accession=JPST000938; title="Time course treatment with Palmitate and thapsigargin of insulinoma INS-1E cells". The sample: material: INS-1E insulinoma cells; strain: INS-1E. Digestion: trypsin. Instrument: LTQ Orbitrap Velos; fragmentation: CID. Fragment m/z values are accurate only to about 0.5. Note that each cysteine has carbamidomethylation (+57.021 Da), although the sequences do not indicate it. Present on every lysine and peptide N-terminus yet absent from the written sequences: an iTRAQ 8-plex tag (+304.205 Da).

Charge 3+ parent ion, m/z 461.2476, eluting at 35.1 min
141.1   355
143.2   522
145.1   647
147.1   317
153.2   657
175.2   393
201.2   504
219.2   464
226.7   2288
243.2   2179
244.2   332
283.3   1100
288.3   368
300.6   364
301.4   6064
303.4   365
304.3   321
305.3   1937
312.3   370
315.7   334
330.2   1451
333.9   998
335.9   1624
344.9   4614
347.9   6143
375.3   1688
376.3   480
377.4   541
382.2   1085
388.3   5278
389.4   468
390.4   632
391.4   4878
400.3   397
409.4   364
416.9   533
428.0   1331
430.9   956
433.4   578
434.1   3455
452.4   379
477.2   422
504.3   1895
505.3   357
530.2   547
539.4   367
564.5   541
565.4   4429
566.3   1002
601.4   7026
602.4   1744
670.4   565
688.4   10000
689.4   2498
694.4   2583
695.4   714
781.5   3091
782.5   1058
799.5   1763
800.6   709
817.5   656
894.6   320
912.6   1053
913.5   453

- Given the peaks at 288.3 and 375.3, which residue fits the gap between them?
  Gap of 87.0 observed, consistent with residue mass 87.0 for serine (S).

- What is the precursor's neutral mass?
  From (m/z − 1.00728) × 3 we get 1380.721 Da.

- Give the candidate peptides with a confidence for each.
  M(ox)LESPESLR (99%)

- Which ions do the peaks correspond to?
  175.2 [y1], 226.7 [b1 2+], 283.3 [b2 2+], 288.3 [y2], 301.4 [y5 2+], 335.9 [y6-H2O 2+], 344.9 [y6 2+], 347.9 [b3 2+], 375.3 [y3], 376.3 [y3 isotope], 382.2 [b4-H2O 2+], 391.4 [b4 2+], 409.4 [y7 2+], 430.9 [b5-H2O 2+], 452.4 [b1], 504.3 [y4], 505.3 [y4 isotope], 565.4 [b2], 566.3 [b2 isotope], 601.4 [y5], 602.4 [y5 isotope], 670.4 [y6-H2O], 688.4 [y6], 689.4 [y6 isotope], 694.4 [b3], 695.4 [b3 isotope], 781.5 [b4], 782.5 [b4 isotope], 799.5 [y7-H2O], 800.6 [y7-H2O isotope], 817.5 [y7], 912.6 [y8-H2O]